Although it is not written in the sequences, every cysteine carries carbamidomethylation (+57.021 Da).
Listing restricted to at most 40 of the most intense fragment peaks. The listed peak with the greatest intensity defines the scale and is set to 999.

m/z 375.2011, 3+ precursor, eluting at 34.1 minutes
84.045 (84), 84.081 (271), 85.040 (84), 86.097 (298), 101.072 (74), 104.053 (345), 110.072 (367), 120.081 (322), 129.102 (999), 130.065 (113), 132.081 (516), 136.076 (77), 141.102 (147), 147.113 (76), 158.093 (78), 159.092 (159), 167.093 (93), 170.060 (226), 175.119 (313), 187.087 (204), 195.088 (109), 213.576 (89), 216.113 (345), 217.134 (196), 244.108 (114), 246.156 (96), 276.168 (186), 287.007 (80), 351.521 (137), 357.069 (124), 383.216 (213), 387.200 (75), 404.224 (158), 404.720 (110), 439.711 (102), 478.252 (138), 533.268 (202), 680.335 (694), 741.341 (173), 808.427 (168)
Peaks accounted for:
175.119: y1 +R
276.168: y2 +T
404.224: y3 +Q
533.268: y4 +E
680.335: y5 +F
808.427: y6 +K
404.720: y6^2
478.252: y7^2 +F
351.521: y8^3 +P
158.093: y1-17
387.200: y3-17
141.102: a2
84.045: Imm-E-18
84.081: Imm-K-17
101.072: Imm-Q
120.081: Imm-F
Putative peptide: APFKFEQTR, probability 99%
Modified residues: none | Formula: C52H78N14O14 | Precursor mass error: -0.6 ppm | Intensity explained: 38% | Cleavages seen: 8 of 8 | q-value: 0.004 | Measured neutral mass: 1122.581 Da | Cleavage: one end was not made by the enzyme | Order taken from the database: none

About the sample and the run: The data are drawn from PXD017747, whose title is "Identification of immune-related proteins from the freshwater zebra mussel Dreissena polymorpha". Sampled organism(s): Dreissena polymorpha. Protein cleavage by trypsin. Acquisition was done on Q Exactive HF.